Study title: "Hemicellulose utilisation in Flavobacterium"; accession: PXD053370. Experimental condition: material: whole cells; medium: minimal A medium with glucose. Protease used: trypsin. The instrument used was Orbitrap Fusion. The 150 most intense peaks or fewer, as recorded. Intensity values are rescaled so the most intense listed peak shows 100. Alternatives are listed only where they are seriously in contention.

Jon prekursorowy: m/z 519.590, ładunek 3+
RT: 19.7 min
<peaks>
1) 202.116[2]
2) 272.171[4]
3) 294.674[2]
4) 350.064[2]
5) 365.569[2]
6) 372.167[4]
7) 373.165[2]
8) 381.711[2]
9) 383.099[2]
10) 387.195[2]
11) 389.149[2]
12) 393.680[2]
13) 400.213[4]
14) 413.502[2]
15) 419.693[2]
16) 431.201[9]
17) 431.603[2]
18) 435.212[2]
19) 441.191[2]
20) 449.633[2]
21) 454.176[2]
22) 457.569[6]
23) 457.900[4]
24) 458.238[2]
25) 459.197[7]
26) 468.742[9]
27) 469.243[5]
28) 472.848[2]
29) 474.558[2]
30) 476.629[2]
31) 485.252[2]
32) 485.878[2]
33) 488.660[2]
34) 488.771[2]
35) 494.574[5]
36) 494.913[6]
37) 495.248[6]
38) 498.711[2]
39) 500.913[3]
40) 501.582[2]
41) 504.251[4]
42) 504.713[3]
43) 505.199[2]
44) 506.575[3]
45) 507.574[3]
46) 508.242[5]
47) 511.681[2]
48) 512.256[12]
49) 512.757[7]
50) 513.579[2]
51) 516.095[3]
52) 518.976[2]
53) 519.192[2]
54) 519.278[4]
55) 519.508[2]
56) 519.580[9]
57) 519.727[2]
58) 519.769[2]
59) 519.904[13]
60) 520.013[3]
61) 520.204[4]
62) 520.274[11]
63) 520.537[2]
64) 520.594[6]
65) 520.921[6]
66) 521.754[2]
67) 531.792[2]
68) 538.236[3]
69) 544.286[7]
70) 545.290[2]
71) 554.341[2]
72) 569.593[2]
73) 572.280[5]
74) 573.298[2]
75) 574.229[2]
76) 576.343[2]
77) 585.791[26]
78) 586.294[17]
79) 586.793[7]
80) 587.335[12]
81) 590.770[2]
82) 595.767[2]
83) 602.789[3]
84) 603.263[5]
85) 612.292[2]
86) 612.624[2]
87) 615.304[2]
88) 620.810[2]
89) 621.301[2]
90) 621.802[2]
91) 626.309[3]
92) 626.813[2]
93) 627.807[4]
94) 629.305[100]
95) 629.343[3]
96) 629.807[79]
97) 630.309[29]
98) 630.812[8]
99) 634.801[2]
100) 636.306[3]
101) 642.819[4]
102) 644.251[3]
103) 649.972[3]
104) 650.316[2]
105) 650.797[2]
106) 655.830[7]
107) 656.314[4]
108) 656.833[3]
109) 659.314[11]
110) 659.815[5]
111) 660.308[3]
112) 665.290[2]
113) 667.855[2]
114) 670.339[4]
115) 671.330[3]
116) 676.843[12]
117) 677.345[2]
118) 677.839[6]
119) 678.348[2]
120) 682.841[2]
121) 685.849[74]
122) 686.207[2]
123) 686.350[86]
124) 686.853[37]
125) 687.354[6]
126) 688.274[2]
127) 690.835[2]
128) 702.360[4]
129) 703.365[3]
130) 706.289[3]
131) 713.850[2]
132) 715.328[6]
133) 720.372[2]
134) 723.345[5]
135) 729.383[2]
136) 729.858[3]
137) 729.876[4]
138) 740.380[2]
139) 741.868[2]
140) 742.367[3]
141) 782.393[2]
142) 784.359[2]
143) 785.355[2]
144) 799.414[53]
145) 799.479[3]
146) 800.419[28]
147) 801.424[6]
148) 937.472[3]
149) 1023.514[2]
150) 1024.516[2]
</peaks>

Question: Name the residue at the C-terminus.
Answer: R, that is, arginine.

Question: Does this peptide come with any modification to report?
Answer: No, none.

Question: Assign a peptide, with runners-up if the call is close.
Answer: GELSFSHPDFHKR (confident)

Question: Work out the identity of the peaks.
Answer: 372.167 (FSH internal); 400.213 (y(6)++); 457.569 (y(11)+++); 457.900 (y(11)+++ isotope); 458.238 (y(11)+++ 2nd isotope); 459.197 (SFSH internal); 468.742 (y(7)++); 469.243 (y(7)++ isotope); 512.256 (y(8)++); 512.757 (y(8)++ isotope); 513.579 (prec-H2O+++); 585.791 (y(9)++); 586.294 (y(9)++ isotope); 586.793 (y(9)++ 2nd isotope); 587.335 (y(4)); 629.305 (y(10)++); 629.807 (y(10)++ isotope); 630.309 (y(10)++ 2nd isotope); 630.812 (y(10)++ 3rd isotope); 676.843 (y(11)-H2O++); 677.345 (y(11)-H2O++ isotope); 685.849 (y(11)++); 686.350 (y(11)++ isotope); 686.853 (y(11)++ 2nd isotope); 687.354 (y(11)++ 3rd isotope); 702.360 (y(5)); 703.365 (y(5) isotope); 741.868 (y(12)-NH3++); 742.367 (y(12)-NH3++ isotope); 782.393 (y(6)-NH3); 799.414 (y(6)); 800.419 (y(6) isotope); 801.424 (y(6) 2nd isotope); 1023.514 (y(8)); 1024.516 (y(8) isotope)